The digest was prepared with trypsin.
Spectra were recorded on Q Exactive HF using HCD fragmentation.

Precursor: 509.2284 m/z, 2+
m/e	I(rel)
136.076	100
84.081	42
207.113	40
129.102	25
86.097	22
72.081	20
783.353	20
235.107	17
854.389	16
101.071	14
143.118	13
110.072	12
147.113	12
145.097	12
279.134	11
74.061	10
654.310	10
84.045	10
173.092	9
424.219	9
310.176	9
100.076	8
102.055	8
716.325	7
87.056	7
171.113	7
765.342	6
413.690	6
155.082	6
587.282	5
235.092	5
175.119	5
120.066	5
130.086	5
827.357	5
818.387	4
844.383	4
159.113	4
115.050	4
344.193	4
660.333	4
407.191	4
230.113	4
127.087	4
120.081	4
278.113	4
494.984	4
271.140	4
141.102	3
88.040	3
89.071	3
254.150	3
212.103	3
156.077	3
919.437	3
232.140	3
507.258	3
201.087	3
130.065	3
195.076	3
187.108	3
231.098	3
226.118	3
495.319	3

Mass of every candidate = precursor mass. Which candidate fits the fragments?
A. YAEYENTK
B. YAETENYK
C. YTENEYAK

It is B, YAETENYK. b and y ions matched in the spectrum: 5 for A, 7 for B and 2 for C.

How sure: 99%
Explained peaks: imm T = 74.061, imm E-H2O = 84.045, imm K-NH3 = 84.081, imm N = 87.056, imm E = 102.055, y1-H2O = 129.102, y1-NH3 = 130.086, imm Y = 136.076, y1 = 147.113, AE-CO internal = 173.092, AE internal = 201.087, a2 = 207.113, ET internal = 231.098, b2 = 235.107, NY internal = 278.113, y2 = 310.176, y3-NH3 = 407.191, y3 = 424.219, y5 = 654.310, y6-H2O = 765.342, y6 = 783.353, y7 = 854.389